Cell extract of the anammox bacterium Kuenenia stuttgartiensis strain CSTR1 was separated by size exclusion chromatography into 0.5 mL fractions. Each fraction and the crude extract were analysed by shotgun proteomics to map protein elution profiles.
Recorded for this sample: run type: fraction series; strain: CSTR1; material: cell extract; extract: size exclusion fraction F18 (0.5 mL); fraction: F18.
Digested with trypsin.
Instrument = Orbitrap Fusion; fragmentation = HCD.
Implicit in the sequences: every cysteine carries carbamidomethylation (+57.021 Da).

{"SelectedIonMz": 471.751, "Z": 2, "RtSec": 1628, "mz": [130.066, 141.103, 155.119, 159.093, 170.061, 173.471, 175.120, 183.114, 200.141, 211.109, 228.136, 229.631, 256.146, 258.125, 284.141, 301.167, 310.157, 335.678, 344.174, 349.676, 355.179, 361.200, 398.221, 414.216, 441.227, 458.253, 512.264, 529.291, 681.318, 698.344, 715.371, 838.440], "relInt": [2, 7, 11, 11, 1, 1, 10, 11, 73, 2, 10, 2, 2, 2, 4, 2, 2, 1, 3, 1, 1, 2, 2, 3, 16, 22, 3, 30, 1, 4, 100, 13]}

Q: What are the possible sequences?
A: NIWAPWR (confidence 99%)

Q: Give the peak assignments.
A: imm W (159.093), y1 (175.120), a2 (200.141), b2-17 (211.109), b2 (228.136), int PW-28 (256.146), int WA (258.125), int PW (284.141), y2-17 (344.174), y5-17^2 (349.676), int WAP (355.179), y2 (361.200), b3 (414.216), y3-17 (441.227), y3 (458.253), y4-17 (512.264), y4 (529.291), y5-17 (698.344), y5 (715.371)

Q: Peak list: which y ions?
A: y1, y2, y3, y4 and y5.